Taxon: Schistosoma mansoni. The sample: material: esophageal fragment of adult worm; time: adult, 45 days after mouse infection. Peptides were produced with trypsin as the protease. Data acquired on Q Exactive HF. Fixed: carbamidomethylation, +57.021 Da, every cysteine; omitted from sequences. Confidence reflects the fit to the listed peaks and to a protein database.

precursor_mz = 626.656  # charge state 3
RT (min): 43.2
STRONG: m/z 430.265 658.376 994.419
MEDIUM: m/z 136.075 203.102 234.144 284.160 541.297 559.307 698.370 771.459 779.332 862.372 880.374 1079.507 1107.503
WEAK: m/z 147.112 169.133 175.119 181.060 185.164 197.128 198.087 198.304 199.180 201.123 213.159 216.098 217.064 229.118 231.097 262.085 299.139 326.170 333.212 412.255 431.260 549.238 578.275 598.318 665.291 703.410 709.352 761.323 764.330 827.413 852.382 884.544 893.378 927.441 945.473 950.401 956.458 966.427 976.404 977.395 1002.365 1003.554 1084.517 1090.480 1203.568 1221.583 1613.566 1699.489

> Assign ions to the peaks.
y1 147.112, y2 234.144, y3 333.212, y4 430.265, y5 559.307, y6 658.376, y7 771.459, y8 884.544, b2 231.097, b5 665.291, b6 779.332, b7 880.374, b8 994.419, b9 1107.503, y4-H2O 412.255, y5-H2O 541.297, b6-H2O 761.323, b7-H2O 862.372, b8-H2O 976.404, b8-NH3 977.395, b9-NH3 1090.480, b10-NH3 1203.568, a2 203.102, a7 852.382, a8 966.427, a9 1079.507, int PV-CO 169.133, int IV-CO 185.164, int PV 197.128, int NT-H2O 198.087, int VE-CO 201.123, int IV 213.159, int NT 216.098, int VE 229.118, int PVS 284.160, int VEP 326.170, int DRYN 549.238, immonium Y 136.075

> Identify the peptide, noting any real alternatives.
TEDRYNTNLIVEPVSK - 0.99

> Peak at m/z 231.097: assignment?
The ion observed at m/z 231.097 is b2. It represents the first 2 residues (TE), charge 1+.

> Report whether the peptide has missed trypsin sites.
The chain stayed uncut after R4, which makes 1.